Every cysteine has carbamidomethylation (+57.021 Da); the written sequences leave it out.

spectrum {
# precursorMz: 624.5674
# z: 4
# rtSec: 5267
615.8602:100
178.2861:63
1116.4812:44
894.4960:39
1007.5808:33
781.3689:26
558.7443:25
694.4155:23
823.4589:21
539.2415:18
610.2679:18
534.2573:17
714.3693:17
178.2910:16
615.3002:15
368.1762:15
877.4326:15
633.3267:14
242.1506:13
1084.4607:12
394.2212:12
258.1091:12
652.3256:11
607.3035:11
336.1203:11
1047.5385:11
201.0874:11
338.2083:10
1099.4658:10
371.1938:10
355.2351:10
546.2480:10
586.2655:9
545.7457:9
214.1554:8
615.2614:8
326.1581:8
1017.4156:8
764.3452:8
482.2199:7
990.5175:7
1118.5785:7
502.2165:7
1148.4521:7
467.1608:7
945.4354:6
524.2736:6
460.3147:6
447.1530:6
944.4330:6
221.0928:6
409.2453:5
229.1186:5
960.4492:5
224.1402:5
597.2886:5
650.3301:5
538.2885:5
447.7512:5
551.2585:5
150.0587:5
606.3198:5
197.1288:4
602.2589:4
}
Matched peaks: 460.3147 [y4], 694.4155 [y6], 823.4589 [y7], 894.4960 [y8], 447.7512 [y8++], 1007.5808 [y9], 368.1762 [b3], 482.2199 [b4], 539.2415 [b5], 652.3256 [b6], 781.3689 [b7], 944.4330 [b8], 1116.4812 [b10], 558.7443 [b10++], 615.8602 [y11-H2O++], 764.3452 [b7-NH3], 615.2614 [b11-H2O++], 201.0874 [internal AE], 214.1554 [internal QL-CO], 221.0928 [internal YG], 242.1506 [internal QL], 336.1203 [internal YGD], 355.2351 [internal QLI], 467.1608 [internal YGDM], 945.4354 [b8 iso1]
Assignment: MVHNGIEYGDMQLIAEAYSLLK
ID confidence: confident
Elemental formula: C111H175N27O34S2; Theoretical neutral mass: 2494.2236 Da; Precursor error: +6.8 ppm; Backbone bonds with an ion: 12 of 21; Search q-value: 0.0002; Protein: 6-phosphogluconate dehydrogenase, decarboxylating (gnd, P00350); Residues: 184-205; Observed mass: 2494.240 Da; Stretches of unproven order: M1-H3, G9-D10, M11-L13, A17-Y18, S19-K22

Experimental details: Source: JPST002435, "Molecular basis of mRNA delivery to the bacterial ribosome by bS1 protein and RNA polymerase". In terms of species, the sample is from Escherichia coli. The sample: fraction: peptide SEC fraction 7. The proteins had been digested by trypsin. MS/MS on Orbitrap Fusion Lumos, fragmentation by HCD.